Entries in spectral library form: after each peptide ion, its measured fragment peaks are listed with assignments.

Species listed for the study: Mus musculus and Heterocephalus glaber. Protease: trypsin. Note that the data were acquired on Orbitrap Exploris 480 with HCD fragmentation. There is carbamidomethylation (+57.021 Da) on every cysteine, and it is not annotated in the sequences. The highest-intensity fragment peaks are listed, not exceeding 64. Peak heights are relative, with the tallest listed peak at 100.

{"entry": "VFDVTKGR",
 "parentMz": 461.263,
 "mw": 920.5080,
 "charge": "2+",
 "mass": [110.0711, 120.0809, 129.1028, 147.1129, 173.1287, 175.0874, 175.1186, 181.0609, 187.1073, 201.1234, 216.0975, 219.1495, 227.9292, 227.9618, 232.1412, 235.1139, 247.1450, 258.1444, 263.1032, 280.6805, 310.1750, 338.1931, 354.1836, 360.1698, 360.2356, 360.6721, 362.1708, 369.1999, 390.1998, 411.7273, 430.0082, 485.2289, 503.2805, 560.3528, 571.2584, 572.2582, 573.2653, 658.3557, 671.3173, 675.3787, 702.3150, 705.3516, 718.3254, 719.3314, 720.3329, 816.3802, 822.4470],
 "abundance": [8, 60, 10, 5, 61, 5, 7, 4, 5, 14, 6, 45, 22, 16, 8, 5, 13, 7, 6, 4, 4, 14, 6, 11, 9, 20, 20, 26, 11, 43, 4, 6, 6, 32, 10, 24, 24, 4, 4, 100, 8, 9, 5, 22, 56, 5, 37],
 "annotation": ["", "immonium F", "", "", "internal-VT-CO", "", "y_1", "", "", "internal-VT", "", "a_2", "", "", "y_2", "", "b_2", "", "internal-FD", "y_5 2+", "", "y_6 2+", "", "", "y_3", "", "b_3", "", "", "y_7 2+", "", "", "", "y_5", "", "", "", "y_6-NH3", "", "y_6", "", "", "", "", "", "", "y_7"]}
Probability correct: 0.99